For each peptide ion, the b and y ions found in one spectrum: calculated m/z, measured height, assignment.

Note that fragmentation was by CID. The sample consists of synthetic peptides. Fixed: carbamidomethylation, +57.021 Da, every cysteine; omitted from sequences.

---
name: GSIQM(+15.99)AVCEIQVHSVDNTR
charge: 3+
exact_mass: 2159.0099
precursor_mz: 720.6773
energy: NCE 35
masses: [253.122,258.145,276.167,346.172,386.203,390.210,414.702,464.236,505.237,528.265,533.239,584.807,604.276,604.305,649.328,691.337,703.344,729.344,735.347,778.863,778.878,814.396,828.396,828.398,863.375,885.911,887.914,927.464,942.933,951.943,992.418,993.456,1008.485,1055.523,1105.502,1168.607,1233.560,1297.650,1332.629,1457.680]
heights: [1,4,3,2,7,9,7,8,7,20,11,20,14,14,16,15,46,28,2,71,71,85,18,18,3,3,100,5,4,45,3,2,3,4,5,1,1,1,2,1]
ion: ["y4++","b3","y2","y6++","b4","y3","y7++","y8++","y4","y9++","b5","y10++","b6","y5","y11++","y6","b7","y12++","b13++","b14++","y13++","y14++","y7","b15++","b8","b16++","y15++","y8","b17++","y16++","b9","b18++","y17++","y9","b10","y10","b11","y11","b12","y12"]

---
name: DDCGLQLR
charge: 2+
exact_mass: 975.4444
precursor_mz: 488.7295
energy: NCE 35
masses: [175.119,231.061,288.203,373.703,391.092,416.262,431.216,448.113,529.346,561.197,586.367,689.256,746.398,802.340,861.425]
heights: [14,14,53,100,47,100,8,11,17,55,93,24,34,22,1]
ion: ["y1","b2","y2","y6++","b3","y3","y7++","b4","y4","b5","y5","b6","y6","b7","y7"]

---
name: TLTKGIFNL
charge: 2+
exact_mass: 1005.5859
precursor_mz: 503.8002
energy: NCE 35
masses: [215.139,246.145,316.187,346.211,381.231,393.213,396.734,438.253,444.282,453.276,563.319,614.387,691.414,761.456,792.461,875.499,905.545]
heights: [31,9,4,1,1,20,1,28,4,1,5,23,5,21,100,12,1]
ion: ["b2","y2","b3","y6++","b7++","y3","y7++","b8++","b4","y8++","y5","b6","y6","b7","y7","b8","y8"]

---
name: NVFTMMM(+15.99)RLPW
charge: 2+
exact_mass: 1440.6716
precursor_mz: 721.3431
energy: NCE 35
masses: [205.097,214.119,302.150,361.187,415.234,425.209,462.235,490.729,514.230,541.253,570.772,571.335,593.275,614.787,619.298,664.322,724.316,849.411,871.351,980.451,1027.452,1081.499,1140.536,1228.568,1237.589,1327.636]
heights: [1,1,48,2,3,1,1,1,4,1,4,5,1,7,7,3,1,4,2,3,4,4,100,3,1,1]
ion: ["y1","b2","y2","b3","y3","y6++","b4","y7++","b8++","y8++","b9++","y4","b5","y9++","b10++","y10++","b6","y6","b7","y7","b8","y8","b9","y9","b10","y10"]

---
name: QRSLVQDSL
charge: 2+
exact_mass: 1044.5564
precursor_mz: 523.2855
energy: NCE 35
masses: [219.134,243.145,285.167,292.679,334.161,356.709,372.199,414.222,457.738,459.256,462.219,485.283,561.288,584.352,674.372,712.410,761.404,827.437,914.469,917.505]
heights: [15,1,8,1,15,3,1,15,100,2,47,11,9,54,1,44,7,25,6,1]
ion: ["y2","b4++","b2","b5++","y3","b6++","b3","b7++","b8++","y8++","y4","b4","y5","b5","y6","b6","y7","b7","b8","y8"]